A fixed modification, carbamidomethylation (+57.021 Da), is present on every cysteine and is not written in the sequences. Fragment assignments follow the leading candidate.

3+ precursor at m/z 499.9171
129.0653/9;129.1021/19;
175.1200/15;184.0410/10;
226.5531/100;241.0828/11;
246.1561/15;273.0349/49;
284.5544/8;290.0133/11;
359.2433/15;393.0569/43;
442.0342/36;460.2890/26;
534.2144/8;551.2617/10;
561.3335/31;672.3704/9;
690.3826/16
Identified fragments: 175.1200 -> y1 +R, 246.1561 -> y2 +A, 359.2433 -> y3 +I, 460.2890 -> y4 +T, 561.3335 -> y5 +T, 690.3826 -> y6 +E, 551.2617 -> b4, 672.3704 -> y6-H2O
Top candidate: KFM[+15.9949]QEQETTIAR (confidence 99%)
Modifications: oxidation on M3 | Mass error: +0.1 ppm | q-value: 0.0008 | From protein: DUF3798 domain-containing protein (CBS1_05965, A0ABX5QSL4) | Neutral mass: 1496.729 Da | Specificity: one end was not made by the enzyme | Residues whose order the peaks leave open: K1-Q4, E5-Q6

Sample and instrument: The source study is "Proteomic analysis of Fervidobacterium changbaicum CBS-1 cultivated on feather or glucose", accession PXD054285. This one is from Fervidobacterium changbaicum. Sample conditions: strain: CBS-1; genome: CP026721. Proteins were cut into peptides with trypsin. Source instrument: Orbitrap Exploris 480.